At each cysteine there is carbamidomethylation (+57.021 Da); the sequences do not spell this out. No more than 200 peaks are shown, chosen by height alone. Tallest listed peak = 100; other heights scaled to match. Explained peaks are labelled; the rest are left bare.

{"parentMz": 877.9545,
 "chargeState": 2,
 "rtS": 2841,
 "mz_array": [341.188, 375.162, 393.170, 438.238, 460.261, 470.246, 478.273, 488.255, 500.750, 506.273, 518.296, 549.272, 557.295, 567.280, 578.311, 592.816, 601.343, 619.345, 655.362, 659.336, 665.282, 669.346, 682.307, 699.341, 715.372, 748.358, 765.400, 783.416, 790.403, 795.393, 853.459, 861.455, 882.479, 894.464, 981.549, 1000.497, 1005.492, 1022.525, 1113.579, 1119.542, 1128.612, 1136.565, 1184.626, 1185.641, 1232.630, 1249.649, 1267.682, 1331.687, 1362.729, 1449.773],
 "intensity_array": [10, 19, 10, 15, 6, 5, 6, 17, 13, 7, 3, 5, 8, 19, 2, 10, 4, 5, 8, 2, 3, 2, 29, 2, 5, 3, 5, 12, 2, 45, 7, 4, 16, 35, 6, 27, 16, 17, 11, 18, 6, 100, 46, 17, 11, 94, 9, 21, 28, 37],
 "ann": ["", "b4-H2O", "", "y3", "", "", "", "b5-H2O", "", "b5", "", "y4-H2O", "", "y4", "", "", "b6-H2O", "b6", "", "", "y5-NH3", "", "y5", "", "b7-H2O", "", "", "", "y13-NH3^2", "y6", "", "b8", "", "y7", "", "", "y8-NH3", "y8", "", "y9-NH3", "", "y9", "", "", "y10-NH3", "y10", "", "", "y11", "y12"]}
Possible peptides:
* SAFSLLNQVLDEYQK (0.99)
Mods: none; Molecular formula: C79H123N19O26; Mass error: +3.3 ppm; Share of listed intensity explained: 66%

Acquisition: The analysed material came from Arabidopsis thaliana. Conditions of this sample: strain: Col-0; time: 2.5 weeks growth; medium: soil, 16 hour photoperiod. Digestion protease: trypsin. Instrument = Q Exactive.